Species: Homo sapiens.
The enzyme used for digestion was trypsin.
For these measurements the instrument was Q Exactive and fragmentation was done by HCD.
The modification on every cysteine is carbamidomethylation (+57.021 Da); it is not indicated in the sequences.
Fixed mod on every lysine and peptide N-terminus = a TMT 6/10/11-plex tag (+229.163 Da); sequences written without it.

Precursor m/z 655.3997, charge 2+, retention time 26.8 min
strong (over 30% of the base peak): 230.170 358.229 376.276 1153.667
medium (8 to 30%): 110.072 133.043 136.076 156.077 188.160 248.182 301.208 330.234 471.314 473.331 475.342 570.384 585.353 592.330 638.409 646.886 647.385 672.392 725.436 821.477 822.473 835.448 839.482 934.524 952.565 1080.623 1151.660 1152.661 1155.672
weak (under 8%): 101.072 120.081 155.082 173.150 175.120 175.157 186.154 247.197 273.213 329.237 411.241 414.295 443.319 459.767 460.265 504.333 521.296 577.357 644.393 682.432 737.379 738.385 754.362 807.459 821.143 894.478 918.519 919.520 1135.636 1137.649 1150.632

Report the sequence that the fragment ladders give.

The neutral mass of the precursor (m/z 655.3997, 2+) is 1308.785 Da.

Take water plus a proton (19.018) as the start and read the y series from the C-terminus:
y1 376.276: +357.258 = K(+229.16)
y2 475.342: +99.066 = V
y3 638.409: +163.067 = Y
y4 725.436: +87.027 = S
y5 839.482: +114.046 = N
y6 952.565: +113.083 = L/I
Gap between the last y ion and the whole peptide (MH+): 357.23 = Q with the terminal +229.16

Start at 1.007 (a proton) and follow the b series from the N-terminus:
b1 358.229: +357.222 = Q with the terminal +229.16
b2 471.314: +113.085 = L/I
b3 585.353: +114.039 = N
b4 672.392: +87.039 = S
b5 835.448: +163.056 = Y
b6 934.524: +99.076 = V
MH+ - H2O - last b ion: 357.26 = K(+229.16)

The matched peptide is QINSYVK, calculated mass 1308.781 Da. The ladders do not distinguish L from I.

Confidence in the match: confident, 99%
Labelled peaks: 376.276 [y1 +K]; 475.342 [y2 +V]; 638.409 [y3 +Y]; 725.436 [y4 +S]; 839.482 [y5 +N]; 952.565 [y6 +I]; 358.229 [b1 +Q]; 471.314 [b2 +I]; 585.353 [b3 +N]; 672.392 [b4 +S]; 835.448 [b5 +Y]; 934.524 [b6 +V]; 821.477 [y5-H2O]; 411.241 [y5-H2O++]; 330.234 [a1]; 443.319 [a2]; 644.393 [a4]; 807.459 [a5]; 646.886 [precursor-NH3++]; 101.072 [Q immonium]; 136.076 [Y immonium]; 230.170 [intact tag]; 647.385 [precursor-NH3++ iso1]